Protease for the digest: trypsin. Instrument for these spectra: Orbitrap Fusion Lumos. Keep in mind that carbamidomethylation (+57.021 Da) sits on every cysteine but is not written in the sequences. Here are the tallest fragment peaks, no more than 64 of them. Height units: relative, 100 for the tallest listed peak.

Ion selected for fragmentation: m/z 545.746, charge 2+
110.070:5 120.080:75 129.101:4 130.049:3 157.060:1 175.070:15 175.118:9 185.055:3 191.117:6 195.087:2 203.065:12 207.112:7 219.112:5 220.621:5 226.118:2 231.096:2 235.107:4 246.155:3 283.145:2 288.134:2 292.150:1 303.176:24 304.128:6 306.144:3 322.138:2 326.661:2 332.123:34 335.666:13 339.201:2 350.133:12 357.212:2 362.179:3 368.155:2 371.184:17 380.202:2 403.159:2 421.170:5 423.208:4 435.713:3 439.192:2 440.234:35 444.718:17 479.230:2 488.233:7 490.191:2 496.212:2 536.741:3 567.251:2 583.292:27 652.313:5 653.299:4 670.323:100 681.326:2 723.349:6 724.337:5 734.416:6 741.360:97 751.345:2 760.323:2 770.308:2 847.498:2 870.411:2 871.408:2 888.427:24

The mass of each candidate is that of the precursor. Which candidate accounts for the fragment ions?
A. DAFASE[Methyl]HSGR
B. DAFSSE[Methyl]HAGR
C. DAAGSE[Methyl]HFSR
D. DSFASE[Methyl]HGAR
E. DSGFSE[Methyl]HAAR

Option: D; peptide: DSFASE[Methyl]HGAR. Matched fragment ions of the b and y series: 2 for A, 9 for B, 2 for C, 16 for D and 6 for E.

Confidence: 0.90
Assigned peaks: [(110.070, "H immonium"), (120.080, "F immonium"), (175.070, "a2"), (175.118, "y1"), (185.055, "b2-H2O"), (191.117, "int(FA-CO)"), (195.087, "int(HG)"), (203.065, "b2"), (207.112, "int(SF-CO)"), (219.112, "int(FA)"), (231.096, "int(SE[Methyl])"), (235.107, "int(SF)"), (246.155, "y2"), (283.145, "y5-H2O^2+"), (288.134, "int(SFA-H2O)"), (292.150, "y5^2+"), (303.176, "y3"), (306.144, "int(SFA)"), (322.138, "a3"), (326.661, "y6-H2O^2+"), (332.123, "b3-H2O"), (335.666, "y6^2+"), (350.133, "b3"), (362.179, "y7-H2O^2+"), (368.155, "int(SE[Methyl]H)"), (371.184, "y7^2+"), (403.159, "b4-H2O"), (421.170, "b4"), (423.208, "y4-NH3"), (435.713, "y8-H2O^2+"), (439.192, "int(ASE[Methyl]H)"), (440.234, "y4"), (444.718, "y8^2+"), (479.230, "y9-H2O^2+"), (488.233, "y9^2+"), (490.191, "b5-H2O"), (536.741, "parent-H2O^2+"), (583.292, "y5"), (652.313, "y6-H2O"), (653.299, "y6-NH3"), (670.323, "y6"), (723.349, "y7-H2O"), (724.337, "y7-NH3"), (741.360, "y7"), (770.308, "b7-H2O"), (870.411, "y8-H2O"), (871.408, "y8-NH3"), (888.427, "y8")]